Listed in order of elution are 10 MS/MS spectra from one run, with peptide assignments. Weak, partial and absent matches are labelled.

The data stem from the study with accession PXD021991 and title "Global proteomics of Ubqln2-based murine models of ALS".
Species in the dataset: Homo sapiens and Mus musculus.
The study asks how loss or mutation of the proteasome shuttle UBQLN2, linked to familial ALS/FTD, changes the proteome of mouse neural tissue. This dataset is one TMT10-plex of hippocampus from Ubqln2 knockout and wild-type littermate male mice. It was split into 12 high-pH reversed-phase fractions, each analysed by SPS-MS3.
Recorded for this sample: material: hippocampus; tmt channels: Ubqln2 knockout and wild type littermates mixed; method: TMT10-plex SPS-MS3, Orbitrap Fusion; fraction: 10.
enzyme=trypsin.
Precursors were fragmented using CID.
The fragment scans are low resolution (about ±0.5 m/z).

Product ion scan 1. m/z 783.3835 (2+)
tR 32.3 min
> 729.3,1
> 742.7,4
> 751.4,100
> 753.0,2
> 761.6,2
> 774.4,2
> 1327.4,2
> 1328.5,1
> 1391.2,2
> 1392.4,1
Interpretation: (tmt)-M(ox)QQGGSPTPFDR
How sure: tentative

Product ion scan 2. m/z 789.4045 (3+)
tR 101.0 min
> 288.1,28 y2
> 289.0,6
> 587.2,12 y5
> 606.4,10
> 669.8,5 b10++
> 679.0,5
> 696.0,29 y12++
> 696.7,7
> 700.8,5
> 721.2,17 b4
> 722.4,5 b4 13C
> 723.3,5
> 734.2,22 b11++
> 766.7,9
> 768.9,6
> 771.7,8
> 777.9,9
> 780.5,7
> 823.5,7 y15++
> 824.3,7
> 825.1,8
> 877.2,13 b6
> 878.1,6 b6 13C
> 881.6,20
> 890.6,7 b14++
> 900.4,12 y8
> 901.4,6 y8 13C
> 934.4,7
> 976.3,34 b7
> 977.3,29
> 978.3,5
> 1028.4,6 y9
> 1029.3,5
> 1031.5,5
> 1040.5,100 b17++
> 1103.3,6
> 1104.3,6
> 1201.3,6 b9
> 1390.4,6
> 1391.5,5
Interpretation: (tmt)-C(cam)TDN(deam)GVVPQHQLSISPDIR
How sure: firm
Modifications: a TMT 6/10/11-plex tag on the N-terminus, carbamidomethylation on C1 and deamidation on N4
Calculated mass: 2365.1899 Da
Matched intensity: 63%
Bond coverage: 8 of 18
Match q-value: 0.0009

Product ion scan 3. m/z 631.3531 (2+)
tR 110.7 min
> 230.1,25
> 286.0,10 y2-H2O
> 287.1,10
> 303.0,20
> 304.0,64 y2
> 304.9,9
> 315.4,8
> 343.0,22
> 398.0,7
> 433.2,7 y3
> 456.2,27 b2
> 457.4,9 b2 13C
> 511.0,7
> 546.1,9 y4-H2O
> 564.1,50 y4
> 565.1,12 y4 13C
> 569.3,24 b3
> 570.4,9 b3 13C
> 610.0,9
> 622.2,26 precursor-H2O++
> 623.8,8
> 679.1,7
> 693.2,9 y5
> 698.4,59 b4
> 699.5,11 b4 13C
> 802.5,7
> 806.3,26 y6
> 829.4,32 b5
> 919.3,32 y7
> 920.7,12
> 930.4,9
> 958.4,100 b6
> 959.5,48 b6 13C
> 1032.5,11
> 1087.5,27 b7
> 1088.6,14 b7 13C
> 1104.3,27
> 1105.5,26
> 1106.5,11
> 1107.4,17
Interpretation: (tmt)-LLIEMEQ(deam)R
How sure: good
Modifications: a TMT 6/10/11-plex tag on the N-terminus and deamidation on Q7
Calculated mass: 1260.6951 Da
Matched intensity: 71%
Bond coverage: 7 of 7
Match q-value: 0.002

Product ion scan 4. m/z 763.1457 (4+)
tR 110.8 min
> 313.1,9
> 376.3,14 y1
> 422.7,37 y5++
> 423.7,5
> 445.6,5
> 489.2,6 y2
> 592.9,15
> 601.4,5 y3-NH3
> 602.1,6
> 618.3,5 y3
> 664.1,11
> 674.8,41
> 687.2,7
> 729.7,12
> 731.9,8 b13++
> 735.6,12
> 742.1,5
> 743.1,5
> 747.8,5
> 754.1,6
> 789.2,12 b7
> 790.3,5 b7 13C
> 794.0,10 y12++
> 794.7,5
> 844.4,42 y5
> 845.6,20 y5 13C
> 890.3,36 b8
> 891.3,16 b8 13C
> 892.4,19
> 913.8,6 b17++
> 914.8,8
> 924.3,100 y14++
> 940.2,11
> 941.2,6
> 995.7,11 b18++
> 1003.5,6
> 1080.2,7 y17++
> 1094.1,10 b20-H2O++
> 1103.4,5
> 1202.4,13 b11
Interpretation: (tmt)-SAGASGETPSQPYPAPVYSQPEELK(tmt) with an M+1 precursor
How sure: good
Modifications: a TMT 6/10/11-plex tag on the N-terminus and a TMT 6/10/11-plex tag on K25
Calculated mass: 3047.5493 Da
Matched intensity: 64%
Bond coverage: 10 of 24
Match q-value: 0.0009

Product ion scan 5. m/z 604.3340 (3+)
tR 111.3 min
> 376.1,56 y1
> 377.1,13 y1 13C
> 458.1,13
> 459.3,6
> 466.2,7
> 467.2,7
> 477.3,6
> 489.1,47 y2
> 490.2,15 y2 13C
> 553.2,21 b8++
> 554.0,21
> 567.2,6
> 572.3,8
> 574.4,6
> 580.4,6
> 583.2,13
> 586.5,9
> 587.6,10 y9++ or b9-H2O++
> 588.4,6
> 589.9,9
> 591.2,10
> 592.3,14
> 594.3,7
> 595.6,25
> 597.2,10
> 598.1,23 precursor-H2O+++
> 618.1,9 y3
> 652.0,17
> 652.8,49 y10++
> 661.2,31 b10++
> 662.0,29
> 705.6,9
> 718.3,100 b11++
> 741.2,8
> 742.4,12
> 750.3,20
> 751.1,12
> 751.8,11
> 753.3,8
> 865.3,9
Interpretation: (tmt)-LYMNPGAESELK(tmt) with an M+1 precursor
How sure: firm
Modifications: a TMT 6/10/11-plex tag on the N-terminus and a TMT 6/10/11-plex tag on K12
Calculated mass: 1808.9748 Da
Matched intensity: 53%
Bond coverage: 5 of 11
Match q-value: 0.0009

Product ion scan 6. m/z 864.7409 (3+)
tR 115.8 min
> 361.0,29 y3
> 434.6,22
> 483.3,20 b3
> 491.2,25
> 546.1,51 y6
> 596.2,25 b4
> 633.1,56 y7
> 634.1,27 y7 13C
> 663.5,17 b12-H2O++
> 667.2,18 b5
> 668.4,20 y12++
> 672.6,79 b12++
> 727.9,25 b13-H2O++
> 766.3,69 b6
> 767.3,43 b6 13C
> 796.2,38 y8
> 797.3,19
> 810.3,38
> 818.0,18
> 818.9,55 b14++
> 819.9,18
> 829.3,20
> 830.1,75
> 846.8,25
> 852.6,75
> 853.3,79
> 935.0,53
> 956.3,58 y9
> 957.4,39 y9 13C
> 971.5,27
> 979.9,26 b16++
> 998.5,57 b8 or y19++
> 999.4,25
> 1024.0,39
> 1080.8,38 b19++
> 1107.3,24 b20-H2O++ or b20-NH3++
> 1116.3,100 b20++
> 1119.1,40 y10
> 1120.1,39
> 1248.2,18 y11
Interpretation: (tmt)-GPVLAVTMGSNSEYC(cam)YSGGADAR with an M+1 precursor
How sure: firm
Modifications: a TMT 6/10/11-plex tag on the N-terminus and carbamidomethylation on C15
Calculated mass: 2590.1995 Da
Matched intensity: 62%
Bond coverage: 13 of 22
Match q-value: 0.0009

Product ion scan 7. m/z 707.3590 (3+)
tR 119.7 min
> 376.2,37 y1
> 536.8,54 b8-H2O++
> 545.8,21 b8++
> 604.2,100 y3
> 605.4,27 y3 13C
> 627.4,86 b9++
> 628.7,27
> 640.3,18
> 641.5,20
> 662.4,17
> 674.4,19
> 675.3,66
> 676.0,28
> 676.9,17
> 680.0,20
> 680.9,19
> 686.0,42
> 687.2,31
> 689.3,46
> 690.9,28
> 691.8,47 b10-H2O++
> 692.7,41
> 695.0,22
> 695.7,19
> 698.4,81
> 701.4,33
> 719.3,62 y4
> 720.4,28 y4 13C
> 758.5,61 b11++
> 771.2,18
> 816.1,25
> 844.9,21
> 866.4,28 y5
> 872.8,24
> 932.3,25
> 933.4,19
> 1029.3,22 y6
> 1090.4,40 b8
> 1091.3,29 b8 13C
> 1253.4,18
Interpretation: (tmt)-QFLNAESAYM(ox)DPMK(tmt) with an M+1 precursor
How sure: good
Modifications: a TMT 6/10/11-plex tag on the N-terminus, oxidation on M10 and a TMT 6/10/11-plex tag on K14
Calculated mass: 2118.0531 Da
Matched intensity: 46%
Bond coverage: 5 of 13
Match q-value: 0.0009

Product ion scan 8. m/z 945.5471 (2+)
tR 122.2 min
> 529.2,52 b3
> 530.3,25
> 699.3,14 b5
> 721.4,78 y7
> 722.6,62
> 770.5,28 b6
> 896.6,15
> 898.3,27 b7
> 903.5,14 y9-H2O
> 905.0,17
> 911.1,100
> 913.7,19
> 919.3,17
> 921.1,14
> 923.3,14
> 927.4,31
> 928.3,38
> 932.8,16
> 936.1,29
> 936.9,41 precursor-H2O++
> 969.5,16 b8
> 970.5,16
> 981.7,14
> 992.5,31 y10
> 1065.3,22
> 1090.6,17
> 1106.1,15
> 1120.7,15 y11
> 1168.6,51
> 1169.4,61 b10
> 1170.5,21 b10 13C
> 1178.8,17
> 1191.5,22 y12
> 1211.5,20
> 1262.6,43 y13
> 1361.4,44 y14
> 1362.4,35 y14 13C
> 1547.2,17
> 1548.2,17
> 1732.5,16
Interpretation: (tmt)-LADVAAQAAQ(deam)PPALAPR
How sure: fair
Alternatives: (tmt)-LADVAAQAAQPPALAPR with an M+1 precursor [speculative]
Either deamidation, or the instrument picked a heavier isotope.

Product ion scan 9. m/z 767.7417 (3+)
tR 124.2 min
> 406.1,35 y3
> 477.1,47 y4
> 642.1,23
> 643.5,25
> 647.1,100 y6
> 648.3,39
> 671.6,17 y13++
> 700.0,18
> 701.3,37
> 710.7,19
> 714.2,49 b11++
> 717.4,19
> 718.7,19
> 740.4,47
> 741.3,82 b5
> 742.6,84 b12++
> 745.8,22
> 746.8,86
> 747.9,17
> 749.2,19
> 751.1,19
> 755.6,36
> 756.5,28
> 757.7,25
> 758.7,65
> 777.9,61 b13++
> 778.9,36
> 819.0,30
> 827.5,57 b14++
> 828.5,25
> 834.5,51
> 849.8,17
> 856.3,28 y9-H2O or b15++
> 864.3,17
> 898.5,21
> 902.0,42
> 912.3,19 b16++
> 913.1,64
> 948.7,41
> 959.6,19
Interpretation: (tmt)-TVLVVC(cam)GPEQNGAVGLAC(cam)AR with an M+1 precursor
How sure: good
Modifications: a TMT 6/10/11-plex tag on the N-terminus, carbamidomethylation on C6 and carbamidomethylation on C18
Calculated mass: 2299.1980 Da
Matched intensity: 39%
Bond coverage: 8 of 19
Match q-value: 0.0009

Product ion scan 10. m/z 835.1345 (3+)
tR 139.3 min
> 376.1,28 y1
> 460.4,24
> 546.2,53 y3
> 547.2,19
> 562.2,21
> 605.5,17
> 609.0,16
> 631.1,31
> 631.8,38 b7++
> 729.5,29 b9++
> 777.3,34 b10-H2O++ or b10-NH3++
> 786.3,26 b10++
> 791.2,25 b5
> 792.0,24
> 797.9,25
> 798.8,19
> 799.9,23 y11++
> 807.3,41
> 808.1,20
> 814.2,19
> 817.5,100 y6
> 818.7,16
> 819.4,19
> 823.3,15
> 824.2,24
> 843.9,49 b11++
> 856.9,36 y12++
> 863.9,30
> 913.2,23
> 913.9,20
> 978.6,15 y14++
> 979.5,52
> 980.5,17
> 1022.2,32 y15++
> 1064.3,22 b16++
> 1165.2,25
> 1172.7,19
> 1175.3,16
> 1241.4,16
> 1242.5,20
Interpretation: (tmt)-DDSEDLK(tmt)PVIDGVDGIK(tmt) with an M+1 precursor
How sure: firm
Modifications: a TMT 6/10/11-plex tag on the N-terminus, a TMT 6/10/11-plex tag on K7 and a TMT 6/10/11-plex tag on K17
Calculated mass: 2501.3833 Da
Matched intensity: 46%
Bond coverage: 10 of 16
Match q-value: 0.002